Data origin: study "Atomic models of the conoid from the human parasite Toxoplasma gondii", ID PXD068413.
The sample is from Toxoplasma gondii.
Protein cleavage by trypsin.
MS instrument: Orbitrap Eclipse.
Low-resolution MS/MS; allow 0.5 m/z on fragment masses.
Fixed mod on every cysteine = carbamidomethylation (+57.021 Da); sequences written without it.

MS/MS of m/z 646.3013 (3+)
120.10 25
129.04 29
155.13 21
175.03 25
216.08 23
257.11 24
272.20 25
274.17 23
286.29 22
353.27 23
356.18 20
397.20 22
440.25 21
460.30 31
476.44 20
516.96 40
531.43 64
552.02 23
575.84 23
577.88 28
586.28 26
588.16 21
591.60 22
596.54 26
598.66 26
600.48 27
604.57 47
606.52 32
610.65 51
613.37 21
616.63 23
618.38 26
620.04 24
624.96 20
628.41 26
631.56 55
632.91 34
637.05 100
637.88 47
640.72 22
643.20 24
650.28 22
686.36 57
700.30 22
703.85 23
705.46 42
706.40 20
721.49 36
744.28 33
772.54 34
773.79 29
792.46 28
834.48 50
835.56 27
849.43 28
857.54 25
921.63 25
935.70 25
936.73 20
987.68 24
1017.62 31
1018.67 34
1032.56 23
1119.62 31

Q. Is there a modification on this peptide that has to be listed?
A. Modifications to report: none.

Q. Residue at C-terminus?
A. R, arginine.

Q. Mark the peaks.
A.
* 272.20 = y2
* 460.30 = y4
* 531.43 = y5
* 618.38 = y6
* 705.46 = y7
* 353.27 = y7++
* 834.48 = y8
* 1032.56 = y10
* 516.96 = y10++
* 1119.62 = y11
* 703.85 = b13++
* 216.08 = a2
* 640.72 = precursor-H2O+++
* 706.40 = y7 isotope
* 835.56 = y8 isotope

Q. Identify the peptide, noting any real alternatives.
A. ENSQYPVSPTESSASTPR (near certain, 99%)

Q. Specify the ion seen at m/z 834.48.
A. The m/z 834.48 peak is y8, meaning the last 8 residues (ESSASTPR), charge 1+.

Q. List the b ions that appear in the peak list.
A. b13.

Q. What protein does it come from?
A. non-specific serine/threonine protein kinase (CDPK6, S8EQY1), residues 780 to 797.

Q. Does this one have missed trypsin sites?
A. Count: 0.